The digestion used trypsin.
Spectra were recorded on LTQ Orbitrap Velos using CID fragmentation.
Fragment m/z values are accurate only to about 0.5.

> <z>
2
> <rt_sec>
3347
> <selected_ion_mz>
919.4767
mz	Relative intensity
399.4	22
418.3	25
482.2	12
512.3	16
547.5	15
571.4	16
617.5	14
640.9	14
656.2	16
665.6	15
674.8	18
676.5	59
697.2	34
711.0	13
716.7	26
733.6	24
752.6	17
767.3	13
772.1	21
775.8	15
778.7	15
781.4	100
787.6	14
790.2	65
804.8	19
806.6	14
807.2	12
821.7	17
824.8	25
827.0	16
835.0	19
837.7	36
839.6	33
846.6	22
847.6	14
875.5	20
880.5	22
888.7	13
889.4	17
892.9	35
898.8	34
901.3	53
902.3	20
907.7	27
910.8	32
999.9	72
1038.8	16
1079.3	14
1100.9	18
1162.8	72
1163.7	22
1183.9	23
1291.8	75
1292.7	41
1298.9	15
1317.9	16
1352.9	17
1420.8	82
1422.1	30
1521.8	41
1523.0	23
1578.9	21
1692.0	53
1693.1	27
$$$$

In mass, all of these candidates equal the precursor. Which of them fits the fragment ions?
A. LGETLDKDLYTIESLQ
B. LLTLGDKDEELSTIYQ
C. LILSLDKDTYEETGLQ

The answer is C, LILSLDKDTYEETGLQ. How many b and y ions match? 4 for A, 3 for B and 18 for C.

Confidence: 0.99
Fragment matches: a4 (399.4) | y4 (418.3) | y5 (547.5) | y6 (676.5) | b12²⁺ (711.0) | b14²⁺ (790.2) | y14²⁺ (806.6) | y7 (839.6) | b15²⁺ (846.6) | b8 (898.8) | p-H2O²⁺ (910.8) | b9 (999.9) | b10 (1162.8) | b10 13C (1163.7) | y10 (1183.9) | b11 (1291.8) | b11 13C (1292.7) | y11 (1298.9) | b12 (1420.8) | b13 (1521.8) | b13 13C (1523.0) | b14 (1578.9) | b15 (1692.0) | b15 13C (1693.1)